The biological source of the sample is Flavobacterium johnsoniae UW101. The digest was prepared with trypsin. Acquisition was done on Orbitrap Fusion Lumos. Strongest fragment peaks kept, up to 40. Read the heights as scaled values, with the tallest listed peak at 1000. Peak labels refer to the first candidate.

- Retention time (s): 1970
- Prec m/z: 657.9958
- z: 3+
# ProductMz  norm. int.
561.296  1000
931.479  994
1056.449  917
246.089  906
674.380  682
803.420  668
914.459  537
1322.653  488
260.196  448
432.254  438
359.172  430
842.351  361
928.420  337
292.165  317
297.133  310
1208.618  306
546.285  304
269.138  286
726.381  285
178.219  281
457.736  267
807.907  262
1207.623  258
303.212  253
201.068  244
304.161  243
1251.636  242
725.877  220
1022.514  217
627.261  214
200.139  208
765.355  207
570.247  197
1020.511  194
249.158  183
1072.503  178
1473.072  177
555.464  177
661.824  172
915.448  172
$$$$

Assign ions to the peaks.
[(246.089, "b2"), (292.165, "int. YK"), (303.212, "y2"), (359.172, "b3"), (432.254, "y3"), (561.296, "y4"), (661.824, "y10(2+)"), (674.380, "y5"), (725.877, "y11(2+)"), (726.381, "y11(2+) M+1"), (765.355, "b6"), (803.420, "y6"), (914.459, "y7-NH3"), (928.420, "b7"), (931.479, "y7"), (1207.623, "y9"), (1208.618, "y9 M+1"), (1322.653, "y10")]

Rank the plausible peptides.
MNIYKDYIQEIEERK [confident]

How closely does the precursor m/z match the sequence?
m/z (calc) = 657.9997; error = -5.9 ppm.

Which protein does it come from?
Aconitase (Fjoh_1951, A5FII7), residues 1 to 15.

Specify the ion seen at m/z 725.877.
The peak at m/z 725.877 is y11(2+): the last 11 residues (KDYIQEIEERK), charge 2+.

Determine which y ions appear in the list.
y2, y3, y4, y5, y6, y7, y9, y10 and y11.